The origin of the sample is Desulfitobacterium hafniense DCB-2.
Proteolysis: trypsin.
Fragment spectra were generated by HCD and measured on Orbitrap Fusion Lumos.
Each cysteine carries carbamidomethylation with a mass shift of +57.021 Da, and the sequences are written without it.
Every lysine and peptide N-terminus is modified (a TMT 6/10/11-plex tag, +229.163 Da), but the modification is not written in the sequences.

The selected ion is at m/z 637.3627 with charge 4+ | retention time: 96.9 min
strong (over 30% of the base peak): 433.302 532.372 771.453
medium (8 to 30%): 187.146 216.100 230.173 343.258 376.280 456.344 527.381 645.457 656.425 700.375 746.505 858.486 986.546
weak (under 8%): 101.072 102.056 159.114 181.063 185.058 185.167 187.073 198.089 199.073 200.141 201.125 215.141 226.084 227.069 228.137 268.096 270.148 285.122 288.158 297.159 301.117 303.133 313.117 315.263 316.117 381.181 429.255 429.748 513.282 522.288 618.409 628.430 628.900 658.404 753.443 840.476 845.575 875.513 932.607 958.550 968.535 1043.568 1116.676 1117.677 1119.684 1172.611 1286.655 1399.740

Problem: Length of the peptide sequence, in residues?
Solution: Number of residues: 20.

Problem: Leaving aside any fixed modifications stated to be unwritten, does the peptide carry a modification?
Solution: No modifications to list.

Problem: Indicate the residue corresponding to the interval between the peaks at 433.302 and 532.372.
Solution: Here the gap is 99.070, a match for valine (V) with its residue mass of 99.068.

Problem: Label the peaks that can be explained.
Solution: 376.28 y1 | 433.30 y2 | 532.37 y3 | 645.46 y4 | 746.51 y5 | 845.58 y6 | 932.61 y7 | 343.26 b1 | 456.34 b2 | 527.38 b3 | 656.43 b4 | 771.45 b5 | 858.49 b6 | 986.55 b7 | 1043.57 b8 | 1172.61 b9 | 1286.66 b10 | 1399.74 b11 | 628.43 y4-NH3 | 753.44 b5-H2O | 840.48 b6-H2O | 968.54 b7-H2O | 315.26 a1 | 958.55 a7 | 187.07 internal-GE | 187.15 internal-TI-CO | 198.09 internal-SQ-H2O | 200.14 internal-NL-CO | 201.13 internal-LS | 215.14 internal-TI | 216.10 internal-SQ | 228.14 internal-NL | 270.15 internal-SVT-H2O | 285.12 internal-SQS-H2O | 288.16 internal-SVT | 301.12 internal-GEN | 303.13 internal-SQS | 316.12 internal-AED | 101.07 Imm-Q | 102.06 Imm-E | 230.17 cleaved tag

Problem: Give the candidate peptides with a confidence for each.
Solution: IIAEDSQGENLSQSVTIVGK
Confidence in the match: 99%
Runners-up: none in contention